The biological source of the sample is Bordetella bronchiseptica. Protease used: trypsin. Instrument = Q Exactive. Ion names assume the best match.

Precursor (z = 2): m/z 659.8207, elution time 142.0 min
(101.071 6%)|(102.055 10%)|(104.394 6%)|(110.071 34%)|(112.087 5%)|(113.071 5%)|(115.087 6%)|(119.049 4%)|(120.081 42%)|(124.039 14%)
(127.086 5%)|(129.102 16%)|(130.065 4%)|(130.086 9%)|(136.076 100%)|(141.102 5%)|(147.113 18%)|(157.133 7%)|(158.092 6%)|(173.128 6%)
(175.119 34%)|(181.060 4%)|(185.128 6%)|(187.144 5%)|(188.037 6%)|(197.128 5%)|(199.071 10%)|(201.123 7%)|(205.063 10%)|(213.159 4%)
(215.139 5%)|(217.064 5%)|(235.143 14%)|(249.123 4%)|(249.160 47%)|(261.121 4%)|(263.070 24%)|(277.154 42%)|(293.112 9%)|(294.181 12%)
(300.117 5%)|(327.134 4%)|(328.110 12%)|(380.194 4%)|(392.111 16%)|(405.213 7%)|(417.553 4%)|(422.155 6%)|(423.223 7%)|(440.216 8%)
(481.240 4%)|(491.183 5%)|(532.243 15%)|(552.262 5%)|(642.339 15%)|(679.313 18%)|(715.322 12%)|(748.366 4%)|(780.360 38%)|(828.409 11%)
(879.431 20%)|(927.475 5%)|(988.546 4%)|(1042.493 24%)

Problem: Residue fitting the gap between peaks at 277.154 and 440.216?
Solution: The gap comes to 163.062. The residue that fits is tyrosine (Y), residue mass 163.063.

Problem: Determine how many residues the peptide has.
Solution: It has 11 residues.

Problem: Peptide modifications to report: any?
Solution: No, none.

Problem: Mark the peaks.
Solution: 102.055 -> E immonium, 112.087 -> R-17 immonium, 120.081 -> F immonium, 136.076 -> Y immonium, 158.092 -> y1-17, 173.128 -> int(VT-28), 175.119 -> y1, 201.123 -> int(VT), 249.123 -> int(TF), 249.160 -> a2, 277.154 -> b2, 327.134 -> int(YY), 405.213 -> int(VTFG), 440.216 -> b3, 532.243 -> y5, 679.313 -> y6, 780.360 -> y7, 879.431 -> y8, 1042.493 -> y9

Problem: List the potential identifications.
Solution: LYYVTFGGNER
Match probability: 0.90
Next best: n/a
Probably mixed in: M(ox)DEVIYEEFK [z=2] - 147.113 -> y1, 263.070 -> b2, 294.181 -> y2, 392.111 -> b3, 423.223 -> y3, 552.262 -> y4, 828.409 -> y6, 927.475 -> y7